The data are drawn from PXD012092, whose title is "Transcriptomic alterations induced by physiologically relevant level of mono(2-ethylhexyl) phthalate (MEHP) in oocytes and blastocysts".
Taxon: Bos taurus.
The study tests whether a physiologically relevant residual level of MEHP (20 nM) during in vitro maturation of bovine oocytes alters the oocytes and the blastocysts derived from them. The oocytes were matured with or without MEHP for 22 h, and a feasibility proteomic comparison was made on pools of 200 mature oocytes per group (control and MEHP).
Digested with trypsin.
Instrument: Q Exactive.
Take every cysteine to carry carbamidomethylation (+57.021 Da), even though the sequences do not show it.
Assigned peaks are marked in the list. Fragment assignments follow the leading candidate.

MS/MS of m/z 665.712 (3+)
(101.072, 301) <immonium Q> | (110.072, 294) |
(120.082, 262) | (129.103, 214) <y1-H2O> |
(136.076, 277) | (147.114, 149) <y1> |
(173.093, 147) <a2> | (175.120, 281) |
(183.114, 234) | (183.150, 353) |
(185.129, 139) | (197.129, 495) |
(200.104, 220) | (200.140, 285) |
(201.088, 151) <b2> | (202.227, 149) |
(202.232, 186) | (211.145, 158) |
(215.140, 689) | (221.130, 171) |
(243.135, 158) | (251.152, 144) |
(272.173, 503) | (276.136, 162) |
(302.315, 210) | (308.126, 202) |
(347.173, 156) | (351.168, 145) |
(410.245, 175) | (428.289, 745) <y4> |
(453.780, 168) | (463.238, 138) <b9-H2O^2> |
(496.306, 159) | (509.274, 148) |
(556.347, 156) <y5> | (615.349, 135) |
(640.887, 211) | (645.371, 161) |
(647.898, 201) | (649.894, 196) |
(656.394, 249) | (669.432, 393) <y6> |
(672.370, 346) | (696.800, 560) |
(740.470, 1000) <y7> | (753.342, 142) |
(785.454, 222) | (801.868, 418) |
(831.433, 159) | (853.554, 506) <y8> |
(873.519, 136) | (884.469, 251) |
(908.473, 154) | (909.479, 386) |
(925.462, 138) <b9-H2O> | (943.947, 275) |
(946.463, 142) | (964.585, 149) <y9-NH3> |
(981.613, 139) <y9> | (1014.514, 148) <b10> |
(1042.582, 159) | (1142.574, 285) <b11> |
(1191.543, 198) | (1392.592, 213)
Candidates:
* EALEKGDVTAQIALQPALK: 90%
Mods: none; Formula: C88H151N23O29; Monoisotopic mass: 1994.1048 Da; Matched intensity: 29%; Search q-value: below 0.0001; Protein: Superoxide dismutase [Mn], mitochondrial (SOD2, P41976); Location: 71-89; Organism: Bos taurus